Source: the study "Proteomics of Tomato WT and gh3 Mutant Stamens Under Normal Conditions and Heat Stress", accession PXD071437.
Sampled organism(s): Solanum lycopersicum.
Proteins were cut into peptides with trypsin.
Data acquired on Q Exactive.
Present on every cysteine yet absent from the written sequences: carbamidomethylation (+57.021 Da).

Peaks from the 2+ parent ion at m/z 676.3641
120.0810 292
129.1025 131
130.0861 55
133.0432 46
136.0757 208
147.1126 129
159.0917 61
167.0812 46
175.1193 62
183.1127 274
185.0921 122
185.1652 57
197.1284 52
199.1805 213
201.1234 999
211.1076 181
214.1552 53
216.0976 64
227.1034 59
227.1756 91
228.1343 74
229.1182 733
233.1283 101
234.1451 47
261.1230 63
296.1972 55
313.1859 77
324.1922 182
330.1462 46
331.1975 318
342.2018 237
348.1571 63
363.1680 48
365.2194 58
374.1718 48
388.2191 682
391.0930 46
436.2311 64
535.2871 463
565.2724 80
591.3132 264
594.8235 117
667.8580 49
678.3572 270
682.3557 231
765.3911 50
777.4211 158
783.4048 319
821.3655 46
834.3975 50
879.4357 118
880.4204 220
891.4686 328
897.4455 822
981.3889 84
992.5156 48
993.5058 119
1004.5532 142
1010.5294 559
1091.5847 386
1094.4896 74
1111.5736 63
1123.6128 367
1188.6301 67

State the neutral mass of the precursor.
It comes to 1350.714 Da, via (m/z − 1.00728) × 2.

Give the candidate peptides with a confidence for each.
EVLLNTFFGPSK
Estimated probability: 0.99

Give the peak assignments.
y1 147.1126, y2 234.1451, y3 331.1975, y4 388.2191, y5 535.2871, y6 682.3557, y7 783.4048, y8 897.4455, y9 1010.5294, y10 1123.6128, b2 229.1182, b3 342.2018, y1-H2O 129.1025, y1-NH3 130.0861, y3-H2O 313.1859, y7-H2O 765.3911, y8-H2O 879.4357, y8-NH3 880.4204, y9-H2O 992.5156, y9-NH3 993.5058, b2-H2O 211.1076, b3-H2O 324.1922, a2 201.1234, p-NH3²⁺ 667.8580, internal-PS-H2O 167.0812, internal-PS 185.0921, internal-LL-CO 199.1805, internal-NT 216.0976, internal-LL 227.1756, internal-LN 228.1343, internal-NTF 363.1680, imm. F 120.0810

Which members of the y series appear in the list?
y1, y2, y3, y4, y5, y6, y7, y8, y9 and y10.

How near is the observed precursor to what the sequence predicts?
Expected m/z 676.3665; deviation -3.5 ppm.

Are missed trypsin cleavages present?
Zero.

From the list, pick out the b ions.
b2 and b3.